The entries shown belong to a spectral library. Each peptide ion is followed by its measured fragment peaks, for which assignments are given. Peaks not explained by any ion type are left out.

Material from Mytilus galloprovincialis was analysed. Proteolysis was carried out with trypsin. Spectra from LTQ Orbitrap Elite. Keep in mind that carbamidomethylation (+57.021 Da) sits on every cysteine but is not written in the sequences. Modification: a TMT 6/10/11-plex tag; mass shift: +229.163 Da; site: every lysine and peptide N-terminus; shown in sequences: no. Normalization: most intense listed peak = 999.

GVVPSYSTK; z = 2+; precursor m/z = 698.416
136.076	52	immonium Y
230.170	628	tag ion
259.196	68	a_1
287.191	213	b_1
358.265	274	a_2
376.276	214	y_1
386.260	570	b_2
457.333	188	a_3
477.322	98	y_2
485.328	427	b_3
564.355	145	y_3
669.413	59	b_5
727.415	104	y_4
814.448	87	y_5
893.492	48	y_6-H2O
911.502	999	y_6
919.513	80	b_7
1010.571	215	y_7
1395.821	142	p
Probability correct: 0.99

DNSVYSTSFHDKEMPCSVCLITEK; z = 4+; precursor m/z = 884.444
110.071	152	immonium H
120.081	85	immonium F
133.043	38	immonium C(cam)
136.075	94	immonium Y
230.170	389	tag ion
246.127	70	int(CL-CO)
274.123	60	int(CL)
345.123	98	int(PCS)
373.192	39	int(VCL)
376.276	243	y_1
487.307	70	y_2-H2O
505.318	304	y_2
546.269	145	b_3
606.365	999	y_3
617.344	102	a_4
645.342	295	b_4
719.449	736	y_4
733.372	76	int(DKEM)
808.405	252	b_5
832.538	280	y_5
877.424	41	b_6-H2O
895.432	105	b_6
992.564	351	y_6
1065.500	88	b_8-H2O
1083.507	122	b_8
1230.574	246	b_9
1482.662	59	b_11
Probability correct: 0.99

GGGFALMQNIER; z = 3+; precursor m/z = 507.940
101.070	126	immonium Q
104.052	249	immonium M
120.080	163	immonium F
175.118	394	y_1
230.170	168	tag ion
287.135	186	y_2-NH3
401.233	353	b_3
520.305	572	a_4
531.288	236	y_4
548.305	669	b_4
591.341	409	a_5
619.339	999	b_5
642.322	289	y_5-NH3
659.343	294	y_5
732.422	335	b_6
790.382	479	y_6
Probability correct: 0.99

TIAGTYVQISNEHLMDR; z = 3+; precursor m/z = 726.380
101.071	139	immonium Q
110.071	414	immonium H
136.076	999	immonium Y
175.119	306	y_1
230.170	390	tag ion
331.218	81	b_1
444.304	248	b_2
468.184	78	int(SNEH)
515.337	416	b_3
534.273	123	y_4
671.329	217	y_5
897.398	168	y_7-NH3
914.418	194	y_7
984.415	93	y_8-NH3
1001.449	805	y_8
Probability correct: 0.99